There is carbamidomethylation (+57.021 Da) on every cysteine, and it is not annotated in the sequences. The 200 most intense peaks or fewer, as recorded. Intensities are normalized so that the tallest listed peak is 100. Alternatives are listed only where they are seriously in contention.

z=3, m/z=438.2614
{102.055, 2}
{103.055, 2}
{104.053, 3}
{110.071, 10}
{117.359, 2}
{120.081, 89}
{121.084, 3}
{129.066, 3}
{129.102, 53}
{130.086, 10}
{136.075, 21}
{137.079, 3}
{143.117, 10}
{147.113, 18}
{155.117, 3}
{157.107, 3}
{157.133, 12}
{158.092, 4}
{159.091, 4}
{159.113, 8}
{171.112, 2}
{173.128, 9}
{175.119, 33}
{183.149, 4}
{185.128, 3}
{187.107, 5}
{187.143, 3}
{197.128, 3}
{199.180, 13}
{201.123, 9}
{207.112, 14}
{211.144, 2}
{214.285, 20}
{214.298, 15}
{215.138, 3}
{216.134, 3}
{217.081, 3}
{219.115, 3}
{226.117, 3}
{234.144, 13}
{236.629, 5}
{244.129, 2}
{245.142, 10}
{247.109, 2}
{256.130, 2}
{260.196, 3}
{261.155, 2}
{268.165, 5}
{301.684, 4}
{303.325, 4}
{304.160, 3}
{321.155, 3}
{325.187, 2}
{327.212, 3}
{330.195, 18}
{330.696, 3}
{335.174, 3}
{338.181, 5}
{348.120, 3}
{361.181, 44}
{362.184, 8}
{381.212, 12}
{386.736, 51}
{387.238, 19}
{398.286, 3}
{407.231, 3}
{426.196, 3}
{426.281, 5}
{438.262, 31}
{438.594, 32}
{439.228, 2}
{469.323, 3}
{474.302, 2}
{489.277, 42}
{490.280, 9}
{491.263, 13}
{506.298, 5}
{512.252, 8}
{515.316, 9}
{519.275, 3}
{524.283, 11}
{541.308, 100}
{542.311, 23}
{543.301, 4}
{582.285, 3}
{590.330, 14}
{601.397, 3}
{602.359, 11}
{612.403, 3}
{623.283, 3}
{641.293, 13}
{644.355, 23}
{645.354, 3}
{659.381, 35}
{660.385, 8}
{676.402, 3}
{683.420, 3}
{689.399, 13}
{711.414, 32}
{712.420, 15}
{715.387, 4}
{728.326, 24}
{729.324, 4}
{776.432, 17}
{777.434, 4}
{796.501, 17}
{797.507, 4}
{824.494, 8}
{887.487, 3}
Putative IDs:
  RLGVDLGLKGER | 99%
Elemental formula: C56H101N19O17 | Precursor error: +0.1 ppm | Explained intensity: 49% | Order not fixed by the main ion series: R1-G3
Annotated peaks: 175.119 is y1, 304.160 is y2, 361.181 is y3, 489.277 is y4, 245.142 is y4 2+, 602.359 is y5, 301.684 is y5 2+, 659.381 is y6, 330.195 is y6 2+, 386.736 is y7 2+, 887.487 is y8, 327.212 is b3, 426.281 is b4, 541.308 is b5, 711.414 is b7, 824.494 is b8, 157.107 is y1-H2O, 158.092 is y1-NH3, 236.629 is y4-NH3 2+, 524.283 is b5-NH3, 398.286 is a4, 683.420 is a7, 796.501 is a8, 438.262 is precursor 3+, 102.055 is imm(E), 330.696 is y6 2+ isotope, 362.184 is y3 isotope, 387.238 is y7 2+ isotope, 438.594 is precursor 3+ isotope, 490.280 is y4 isotope, 542.311 is b5 isotope, 660.385 is y6 isotope, 712.420 is b7 isotope, 797.507 is a8 isotope

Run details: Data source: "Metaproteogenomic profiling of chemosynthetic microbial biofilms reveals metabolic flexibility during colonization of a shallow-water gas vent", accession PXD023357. The sample: organism: microbial mat metagenome (Epsilon- and Gammaproteobacteria); material: filamentous microbial biofilm; setting: shallow-water marine gas vent, about 3 m depth; extract: total protein, Laemmli buffer and urea, in-gel trypsin digest; method: label-free nanoLC-MS/MS, C18, Q Exactive HF, data-dependent acquisition. Proteins were digested with trypsin.